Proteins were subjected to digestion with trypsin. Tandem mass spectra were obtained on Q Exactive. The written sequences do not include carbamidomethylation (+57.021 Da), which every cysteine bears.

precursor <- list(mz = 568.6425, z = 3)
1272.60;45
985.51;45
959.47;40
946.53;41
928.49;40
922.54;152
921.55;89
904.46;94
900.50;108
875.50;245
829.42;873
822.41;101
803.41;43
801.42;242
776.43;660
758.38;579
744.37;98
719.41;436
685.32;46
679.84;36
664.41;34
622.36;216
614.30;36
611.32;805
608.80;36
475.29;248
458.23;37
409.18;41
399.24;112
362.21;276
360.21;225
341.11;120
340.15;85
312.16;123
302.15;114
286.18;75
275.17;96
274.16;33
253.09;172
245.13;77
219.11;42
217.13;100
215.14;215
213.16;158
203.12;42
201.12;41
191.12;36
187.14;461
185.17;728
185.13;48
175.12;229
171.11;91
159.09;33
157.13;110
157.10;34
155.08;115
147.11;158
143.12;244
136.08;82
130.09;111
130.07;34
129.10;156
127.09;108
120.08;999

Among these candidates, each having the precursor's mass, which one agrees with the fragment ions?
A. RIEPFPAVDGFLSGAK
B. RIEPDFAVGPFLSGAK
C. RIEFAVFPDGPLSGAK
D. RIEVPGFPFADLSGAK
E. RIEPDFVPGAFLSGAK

Answer: B
Matched fragment ions of the b and y series: 6 for A, 16 for B, 5 for C, 5 for D and 9 for E.

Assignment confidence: near certain
Marked peaks:
ion	m/z
imm. F	120.08
b7	829.42
b5	611.32
y8	776.43
b6	758.38
y7	719.41
y4	362.21
y5	475.29
y9	875.50
internal AV-CO	143.12
a7	801.42
y7++	360.21
y6	622.36
y1	147.11
y1-H2O	129.10
internal GP	155.08
internal GPF	302.15
b3	399.24
y1-NH3	130.09
b2-NH3++	127.09
a8	900.50
internal PF-CO	217.13
y3	275.17
internal AV	171.11
internal PF	245.13
b9	985.51
internal FA	219.11
y10	946.53
y2-NH3	201.12
b8	928.49
b3-H2O++	191.12
internal VG	157.10